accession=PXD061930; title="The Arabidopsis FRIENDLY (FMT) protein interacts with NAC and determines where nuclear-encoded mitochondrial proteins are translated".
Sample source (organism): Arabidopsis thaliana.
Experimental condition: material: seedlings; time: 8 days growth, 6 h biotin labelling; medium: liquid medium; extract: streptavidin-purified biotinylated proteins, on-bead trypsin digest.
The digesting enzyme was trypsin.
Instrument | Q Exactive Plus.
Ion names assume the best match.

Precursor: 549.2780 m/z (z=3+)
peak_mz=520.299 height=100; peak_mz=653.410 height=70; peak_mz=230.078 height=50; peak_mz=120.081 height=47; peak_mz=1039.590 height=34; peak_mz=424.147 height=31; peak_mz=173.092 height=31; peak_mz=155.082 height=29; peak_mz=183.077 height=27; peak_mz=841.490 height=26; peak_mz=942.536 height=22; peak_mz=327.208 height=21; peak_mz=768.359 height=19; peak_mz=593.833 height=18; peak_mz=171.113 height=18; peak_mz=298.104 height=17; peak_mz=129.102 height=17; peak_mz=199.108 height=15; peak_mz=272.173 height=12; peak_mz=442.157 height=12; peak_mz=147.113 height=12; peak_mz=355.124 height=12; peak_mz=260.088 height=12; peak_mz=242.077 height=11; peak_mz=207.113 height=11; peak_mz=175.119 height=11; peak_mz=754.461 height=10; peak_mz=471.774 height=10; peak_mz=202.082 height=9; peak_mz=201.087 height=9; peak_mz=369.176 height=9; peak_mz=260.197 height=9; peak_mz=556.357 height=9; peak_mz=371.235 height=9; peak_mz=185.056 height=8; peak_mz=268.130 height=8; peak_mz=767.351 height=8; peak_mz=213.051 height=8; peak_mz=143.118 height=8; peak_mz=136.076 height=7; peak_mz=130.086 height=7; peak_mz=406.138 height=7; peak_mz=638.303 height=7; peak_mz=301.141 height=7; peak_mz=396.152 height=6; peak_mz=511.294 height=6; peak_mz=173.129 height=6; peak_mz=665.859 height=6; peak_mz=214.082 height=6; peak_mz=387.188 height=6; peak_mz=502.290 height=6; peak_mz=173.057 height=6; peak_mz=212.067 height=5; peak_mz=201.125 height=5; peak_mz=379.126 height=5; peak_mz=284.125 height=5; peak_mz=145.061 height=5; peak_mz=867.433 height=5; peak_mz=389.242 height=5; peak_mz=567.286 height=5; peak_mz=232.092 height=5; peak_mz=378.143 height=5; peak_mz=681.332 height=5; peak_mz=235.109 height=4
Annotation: imm F at 120.081, internal-GS at 145.061, internal-PG at 155.082, internal-PT-CO at 171.113, internal-DG at 173.057, a(2) at 173.092, y(1) at 175.119, b(2)-H2O at 183.077, internal-PT at 199.108, b(2) at 201.087, internal-SF-CO at 207.113, internal-SF at 235.109, internal-DGS-H2O at 242.077, internal-DGS at 260.088, y(2) at 272.173, b(3)-H2O at 298.104, y(6)(2+) at 327.208, b(4)-H2O at 355.124, internal-PTST at 387.188, b(5)-H2O at 442.157, y(9)(2+) at 471.774, y(10)-H2O(2+) at 511.294, y(10)(2+) at 520.299, y(5) at 556.357, y(11)(2+) at 593.833, b(13)(2+) at 638.303, y(6) at 653.410, y(13)(2+) at 665.859, y(7) at 754.461, y(8) at 841.490, y(9) at 942.536, y(10) at 1039.590
Best candidate: EADGSFPTSTPGKVPR
Match confidence: 99%
Could also be: none in contention
Mods: none; Theoretical neutral mass: 1644.8107 Da; Precursor mass error: +0.9 ppm; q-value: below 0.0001; Precursor neutral mass: 1644.812 Da